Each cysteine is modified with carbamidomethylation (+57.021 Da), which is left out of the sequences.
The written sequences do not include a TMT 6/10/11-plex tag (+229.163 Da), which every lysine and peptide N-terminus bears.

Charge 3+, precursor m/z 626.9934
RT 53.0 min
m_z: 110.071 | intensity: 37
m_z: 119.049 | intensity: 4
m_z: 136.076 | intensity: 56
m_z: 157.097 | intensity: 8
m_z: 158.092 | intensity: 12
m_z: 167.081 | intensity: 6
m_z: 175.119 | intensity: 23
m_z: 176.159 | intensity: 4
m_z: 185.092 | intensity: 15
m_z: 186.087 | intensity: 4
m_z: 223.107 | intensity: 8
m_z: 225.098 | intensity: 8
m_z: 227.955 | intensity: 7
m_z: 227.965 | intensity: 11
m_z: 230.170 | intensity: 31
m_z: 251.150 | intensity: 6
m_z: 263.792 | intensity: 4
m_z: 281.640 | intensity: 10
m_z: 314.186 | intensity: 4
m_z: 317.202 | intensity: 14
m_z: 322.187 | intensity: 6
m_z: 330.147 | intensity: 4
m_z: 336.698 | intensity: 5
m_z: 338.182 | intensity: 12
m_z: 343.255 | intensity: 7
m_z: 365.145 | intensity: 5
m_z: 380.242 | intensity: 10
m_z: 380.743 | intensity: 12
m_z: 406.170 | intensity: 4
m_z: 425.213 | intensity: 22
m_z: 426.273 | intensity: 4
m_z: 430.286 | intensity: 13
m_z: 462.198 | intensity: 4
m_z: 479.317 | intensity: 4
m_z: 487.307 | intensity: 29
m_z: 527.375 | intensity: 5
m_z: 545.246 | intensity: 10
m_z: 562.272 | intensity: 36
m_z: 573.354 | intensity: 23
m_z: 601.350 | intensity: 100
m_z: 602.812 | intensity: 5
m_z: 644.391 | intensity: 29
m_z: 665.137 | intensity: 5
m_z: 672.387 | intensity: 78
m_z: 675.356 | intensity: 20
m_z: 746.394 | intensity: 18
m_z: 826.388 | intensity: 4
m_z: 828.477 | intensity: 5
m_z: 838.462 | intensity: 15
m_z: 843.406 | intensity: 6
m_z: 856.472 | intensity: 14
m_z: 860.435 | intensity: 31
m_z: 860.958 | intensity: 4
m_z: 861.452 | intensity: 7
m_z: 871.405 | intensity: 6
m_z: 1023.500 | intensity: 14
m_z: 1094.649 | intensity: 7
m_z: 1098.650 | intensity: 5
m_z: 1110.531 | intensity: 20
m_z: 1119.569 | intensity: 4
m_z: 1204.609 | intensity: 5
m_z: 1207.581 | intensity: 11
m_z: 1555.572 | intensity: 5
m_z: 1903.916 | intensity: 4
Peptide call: SLGNAPSYNAIHSYR
Reliability: 99%
Alternative assignments: none in contention
Modifications: only the fixed ones
Molecular formula: C80[13C]4H128N23[15N]O25
Calculated monoisotopic mass: 1877.9587 Da
Share of listed intensity explained: 83%
Neutral mass: 1877.958 Da
Annotated peaks: 110.071 imm H | 136.076 imm Y | 157.097 int. PS-CO | 158.092 y1-NH3 | 167.081 int. PS-H2O | 175.119 y1 | 185.092 int. PS | 186.087 int. NA | 225.098 int. HS | 230.170 intact tag | 251.150 int. IH | 281.640 y4++ | 317.202 b1 | 322.187 int. AIH | 338.182 y2 | 365.145 int. SYN | 425.213 y3 | 430.286 b2 | 462.198 int. PSYN | 487.307 b3 | 545.246 y4-NH3 | 562.272 y4 | 573.354 a4 | 601.350 b4 | 644.391 a5 | 672.387 b5 | 675.356 y5 | 746.394 y6 | 828.477 a7 | 838.462 b7-H2O | 843.406 y7-NH3 | 856.472 b7 | 860.435 y7 | 1023.500 y8 | 1110.531 y9 | 1204.609 b10 | 1207.581 y10

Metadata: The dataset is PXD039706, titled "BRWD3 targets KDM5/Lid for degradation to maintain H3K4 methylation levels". Species: Drosophila melanogaster. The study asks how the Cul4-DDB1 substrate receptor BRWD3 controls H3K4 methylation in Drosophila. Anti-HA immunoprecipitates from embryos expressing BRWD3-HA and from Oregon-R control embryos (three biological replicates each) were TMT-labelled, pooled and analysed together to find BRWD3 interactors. Experimental condition: material: embryos; time: 18-24 h after egg laying; extract: anti-HA immunoprecipitation; mixed conditions: BRWD3-HA IP and Oregon-R control IP, 3 replicates each. Cleaved with trypsin. Acquisition details: instrument Orbitrap Fusion, fragmentation HCD.